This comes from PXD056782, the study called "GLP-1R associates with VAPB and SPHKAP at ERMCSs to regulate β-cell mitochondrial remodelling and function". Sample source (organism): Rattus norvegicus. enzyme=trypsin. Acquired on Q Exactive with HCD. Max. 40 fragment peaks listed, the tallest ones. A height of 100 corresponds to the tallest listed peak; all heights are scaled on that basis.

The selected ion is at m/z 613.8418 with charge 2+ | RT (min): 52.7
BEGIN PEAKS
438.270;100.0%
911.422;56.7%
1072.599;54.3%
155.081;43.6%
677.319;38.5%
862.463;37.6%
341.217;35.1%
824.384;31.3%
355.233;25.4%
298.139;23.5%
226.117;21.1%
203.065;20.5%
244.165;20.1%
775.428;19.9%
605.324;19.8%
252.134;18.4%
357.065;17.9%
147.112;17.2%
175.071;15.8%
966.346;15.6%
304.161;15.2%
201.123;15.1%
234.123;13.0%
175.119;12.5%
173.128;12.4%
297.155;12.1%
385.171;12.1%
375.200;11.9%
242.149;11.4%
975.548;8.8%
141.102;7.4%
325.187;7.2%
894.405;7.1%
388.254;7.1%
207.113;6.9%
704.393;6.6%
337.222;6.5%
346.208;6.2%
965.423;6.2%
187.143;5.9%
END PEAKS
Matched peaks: 147.112 y1, 155.081 b2, 234.123 b3-H2O, 252.134 b3, 346.208 y3, 605.324 y6, 704.393 y7, 775.428 y8, 862.463 y9, 975.548 y10, 1072.599 y11
Proposed peptide: GPPLSAVSTAAQK - near certain
Modifications: none
Molecular formula: C53H91N15O18
Protein match: Kinesin-like protein KIFC1 (Kifc1, Q5XI63)
Protein positions: 95-107
Neutral mass: 1225.669 Da